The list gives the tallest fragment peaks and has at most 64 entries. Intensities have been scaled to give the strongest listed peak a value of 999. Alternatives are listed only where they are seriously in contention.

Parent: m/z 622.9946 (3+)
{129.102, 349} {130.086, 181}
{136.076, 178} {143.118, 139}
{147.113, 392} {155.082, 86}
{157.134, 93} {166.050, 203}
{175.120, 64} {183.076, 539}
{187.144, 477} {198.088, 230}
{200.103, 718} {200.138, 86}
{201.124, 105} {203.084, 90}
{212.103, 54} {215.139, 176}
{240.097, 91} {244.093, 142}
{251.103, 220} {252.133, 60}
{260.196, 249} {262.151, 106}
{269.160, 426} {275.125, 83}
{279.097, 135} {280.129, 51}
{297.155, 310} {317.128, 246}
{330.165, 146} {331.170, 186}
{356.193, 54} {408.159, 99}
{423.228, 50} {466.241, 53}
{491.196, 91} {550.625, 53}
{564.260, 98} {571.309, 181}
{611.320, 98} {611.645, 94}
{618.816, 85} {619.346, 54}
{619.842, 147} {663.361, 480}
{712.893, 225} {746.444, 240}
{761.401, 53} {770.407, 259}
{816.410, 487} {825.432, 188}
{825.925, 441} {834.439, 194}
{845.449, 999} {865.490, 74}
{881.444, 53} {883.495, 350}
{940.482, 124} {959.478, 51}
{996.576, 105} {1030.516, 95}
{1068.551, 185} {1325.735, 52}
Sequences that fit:
* AQQDVSNQLHTQGSLLK, high, 99%
Explained intensity: 48%; Backbone bonds with an ion: 11 of 16; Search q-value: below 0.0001; From protein: Dynactin subunit 2 (NEMVEDRAFT_v1g242304, A7S251); Residues: 353-369; Protein's organism: Nematostella vectensis; Precursor neutral mass: 1865.962 Da; Order not fixed by the main ion series: A1-Q2, N7-Q8, T11-S14
Explained peaks: 129.102 -> y1-H2O, 130.086 -> y1-NH3, 147.113 -> y1, 183.076 -> b2-NH3, 187.144 -> y3^2, 200.103 -> b2, 201.124 -> internal SL, 244.093 -> internal QD, 260.196 -> y2, 356.193 -> internal NQL, 619.842 -> y11^2, 663.361 -> y12^2, 712.893 -> y13^2, 746.444 -> y7, 761.401 -> y14-H2O^2, 770.407 -> y14^2, 825.432 -> y15-H2O^2, 825.925 -> y15-NH3^2, 834.439 -> y15^2, 865.490 -> y8-H2O, 883.495 -> y8, 996.576 -> y9, 1325.735 -> y12

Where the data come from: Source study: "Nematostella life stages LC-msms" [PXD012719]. Derived from Nematostella vectensis. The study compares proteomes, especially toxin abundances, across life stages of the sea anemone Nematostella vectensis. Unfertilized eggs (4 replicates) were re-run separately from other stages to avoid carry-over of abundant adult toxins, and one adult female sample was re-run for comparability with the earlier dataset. Proteolysis: trypsin. Instrument = Q Exactive; fragmentation = HCD.